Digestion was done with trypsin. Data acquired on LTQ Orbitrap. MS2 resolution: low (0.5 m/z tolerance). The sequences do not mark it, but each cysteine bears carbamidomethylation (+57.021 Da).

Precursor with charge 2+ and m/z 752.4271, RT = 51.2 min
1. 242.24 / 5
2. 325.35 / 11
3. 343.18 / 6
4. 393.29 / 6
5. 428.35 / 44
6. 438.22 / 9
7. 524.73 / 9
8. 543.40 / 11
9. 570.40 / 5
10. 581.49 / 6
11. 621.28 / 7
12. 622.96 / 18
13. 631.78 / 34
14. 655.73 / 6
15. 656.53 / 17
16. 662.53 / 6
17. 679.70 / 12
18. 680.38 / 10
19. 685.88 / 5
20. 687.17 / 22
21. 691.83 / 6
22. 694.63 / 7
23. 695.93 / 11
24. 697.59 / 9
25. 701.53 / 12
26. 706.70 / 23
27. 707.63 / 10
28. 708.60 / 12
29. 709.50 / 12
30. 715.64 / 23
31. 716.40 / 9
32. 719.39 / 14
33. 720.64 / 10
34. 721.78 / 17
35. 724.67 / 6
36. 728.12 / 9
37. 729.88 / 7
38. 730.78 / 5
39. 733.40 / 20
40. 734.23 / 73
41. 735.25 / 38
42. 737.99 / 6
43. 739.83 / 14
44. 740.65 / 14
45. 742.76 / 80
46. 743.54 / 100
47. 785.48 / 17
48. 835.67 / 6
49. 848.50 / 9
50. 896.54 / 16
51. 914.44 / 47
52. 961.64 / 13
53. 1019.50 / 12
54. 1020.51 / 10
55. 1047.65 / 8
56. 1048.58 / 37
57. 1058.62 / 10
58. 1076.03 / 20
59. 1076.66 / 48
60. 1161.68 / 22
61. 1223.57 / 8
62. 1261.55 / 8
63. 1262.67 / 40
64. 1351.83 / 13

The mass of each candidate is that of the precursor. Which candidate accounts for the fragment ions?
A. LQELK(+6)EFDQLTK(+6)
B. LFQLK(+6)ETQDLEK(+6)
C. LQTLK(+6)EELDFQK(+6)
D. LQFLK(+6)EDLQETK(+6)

C, namely LQTLK(+6)EELDFQK(+6). Count the b and y ions that match: 6 for A, 3 for B, 21 for C and 6 for D.

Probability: 0.99
Fragment annotation: 242.24 b2; 325.35 b3-H2O; 343.18 b3; 393.29 y6 2+; 428.35 y3; 438.22 b4-H2O; 524.73 y8 2+; 543.40 y4; 581.49 y9 2+; 631.78 y10 2+; 656.53 y5; 695.93 y11 2+; 701.53 b6-H2O; 719.39 b6; 743.54 parent-H2O 2+; 785.48 y6; 848.50 b7; 896.54 y7-H2O; 914.44 y7; 961.64 b8; 1048.58 y8; 1058.62 b9-H2O; 1076.66 b9; 1161.68 y9; 1223.57 b10; 1262.67 y10; 1351.83 b11